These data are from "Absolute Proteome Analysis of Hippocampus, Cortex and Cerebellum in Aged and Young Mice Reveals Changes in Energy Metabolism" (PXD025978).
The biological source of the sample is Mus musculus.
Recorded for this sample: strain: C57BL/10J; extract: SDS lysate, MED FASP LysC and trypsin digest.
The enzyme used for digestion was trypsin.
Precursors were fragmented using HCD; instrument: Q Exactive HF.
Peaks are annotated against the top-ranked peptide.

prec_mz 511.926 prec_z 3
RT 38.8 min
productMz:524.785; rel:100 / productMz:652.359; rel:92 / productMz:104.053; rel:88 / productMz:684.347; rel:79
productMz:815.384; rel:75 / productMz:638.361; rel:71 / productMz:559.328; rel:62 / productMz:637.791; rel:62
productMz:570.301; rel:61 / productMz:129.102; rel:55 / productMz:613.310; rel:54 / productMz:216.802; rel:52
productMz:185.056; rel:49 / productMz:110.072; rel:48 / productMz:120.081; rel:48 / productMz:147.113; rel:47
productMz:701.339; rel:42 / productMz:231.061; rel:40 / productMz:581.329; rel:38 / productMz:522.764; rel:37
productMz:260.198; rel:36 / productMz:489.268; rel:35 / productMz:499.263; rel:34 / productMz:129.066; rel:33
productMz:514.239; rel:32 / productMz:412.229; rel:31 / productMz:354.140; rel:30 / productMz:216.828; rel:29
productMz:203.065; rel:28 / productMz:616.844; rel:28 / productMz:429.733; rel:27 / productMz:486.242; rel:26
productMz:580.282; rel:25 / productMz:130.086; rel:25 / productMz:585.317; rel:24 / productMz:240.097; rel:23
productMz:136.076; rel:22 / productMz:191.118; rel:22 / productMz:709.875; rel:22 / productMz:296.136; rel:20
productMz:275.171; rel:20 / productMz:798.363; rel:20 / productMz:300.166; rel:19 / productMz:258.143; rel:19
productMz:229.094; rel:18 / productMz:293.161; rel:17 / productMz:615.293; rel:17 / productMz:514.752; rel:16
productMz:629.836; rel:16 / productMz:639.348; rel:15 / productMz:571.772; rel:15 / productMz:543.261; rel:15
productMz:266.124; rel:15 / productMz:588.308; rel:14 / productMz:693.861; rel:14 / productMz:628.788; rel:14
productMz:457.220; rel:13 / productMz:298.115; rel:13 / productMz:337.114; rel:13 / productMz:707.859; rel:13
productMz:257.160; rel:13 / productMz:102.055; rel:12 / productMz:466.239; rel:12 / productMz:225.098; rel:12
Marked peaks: 147.11 -> y1 +K | 260.20 -> y2 +I | 559.33 -> y9(2+) | 616.84 -> y10(2+) +D | 652.36 -> y11(2+) +A | 709.88 -> y12(2+) +D | 231.06 -> b2 +DD | 580.28 -> b10(2+) | 637.79 -> b11(2+) +D | 129.10 -> y1-H2O | 130.09 -> y1-NH3 | 571.77 -> b10-NH3(2+) | 628.79 -> b11-H2O(2+) | 203.07 -> a2 | 136.08 -> immonium Y
Hits:
- DDADLPRGRYDIK, probability 99%
Mods: none; Chemical formula: C65H104N20O23; Bond coverage: 7 of 12; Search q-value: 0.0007; Taxon: Mus musculus
Likely co-fragmented peptide: AFTHGVAMSGGGGVNMASHQK (4+, m/z 511.74): 275.17 -> y2 | 412.23 -> y3 | 457.22 -> b4 | 499.26 -> y4 | 514.24 -> b5 | 570.30 -> y5 | 613.31 -> b6 | 684.35 -> b7 | 701.34 -> y6 | 815.38 -> b8